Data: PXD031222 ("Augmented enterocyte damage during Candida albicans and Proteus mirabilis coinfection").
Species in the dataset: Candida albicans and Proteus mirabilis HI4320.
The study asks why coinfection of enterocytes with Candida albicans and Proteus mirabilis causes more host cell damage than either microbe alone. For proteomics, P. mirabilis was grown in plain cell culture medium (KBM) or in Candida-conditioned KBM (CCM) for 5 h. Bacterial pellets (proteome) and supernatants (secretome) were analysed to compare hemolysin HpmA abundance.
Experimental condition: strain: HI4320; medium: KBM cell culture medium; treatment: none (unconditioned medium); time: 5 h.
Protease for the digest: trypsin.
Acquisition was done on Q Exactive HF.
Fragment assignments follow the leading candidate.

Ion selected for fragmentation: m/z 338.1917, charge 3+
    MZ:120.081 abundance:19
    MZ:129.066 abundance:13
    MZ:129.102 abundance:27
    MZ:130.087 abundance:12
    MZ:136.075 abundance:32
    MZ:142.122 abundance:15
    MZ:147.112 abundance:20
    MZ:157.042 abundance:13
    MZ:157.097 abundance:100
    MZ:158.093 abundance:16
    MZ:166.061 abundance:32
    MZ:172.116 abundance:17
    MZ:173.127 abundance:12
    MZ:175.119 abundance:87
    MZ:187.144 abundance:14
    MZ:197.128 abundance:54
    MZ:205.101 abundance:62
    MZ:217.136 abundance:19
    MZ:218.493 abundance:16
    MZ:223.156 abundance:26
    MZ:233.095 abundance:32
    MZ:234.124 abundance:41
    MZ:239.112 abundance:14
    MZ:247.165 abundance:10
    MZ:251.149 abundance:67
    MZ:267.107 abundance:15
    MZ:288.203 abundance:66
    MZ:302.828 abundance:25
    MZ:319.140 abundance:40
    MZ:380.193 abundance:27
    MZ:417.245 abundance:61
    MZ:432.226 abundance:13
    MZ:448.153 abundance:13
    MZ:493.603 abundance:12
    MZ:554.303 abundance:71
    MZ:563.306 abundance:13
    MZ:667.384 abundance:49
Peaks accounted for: y1+ at 175.119, y2+ at 288.203, y3+ at 417.245, y4+ at 554.303, y5+ at 667.384, y1-NH3+ at 158.093, b2-H2O+ at 197.128, a2+ at 187.144, internal LHE at 380.193
Candidate peptides: {"LTMLHELR": "confident, 99%"}
Elemental formula: C44H77N13O12S
Calculated monoisotopic mass: 1011.5535 Da
Error: -0.3 ppm
Intensity explained: 38%
From protein: Glycine--tRNA ligase beta subunit (glyS, B4EZ95)
Species: Proteus mirabilis
Measured neutral mass: 1011.553 Da
Residues whose order the peaks leave open: L1-M3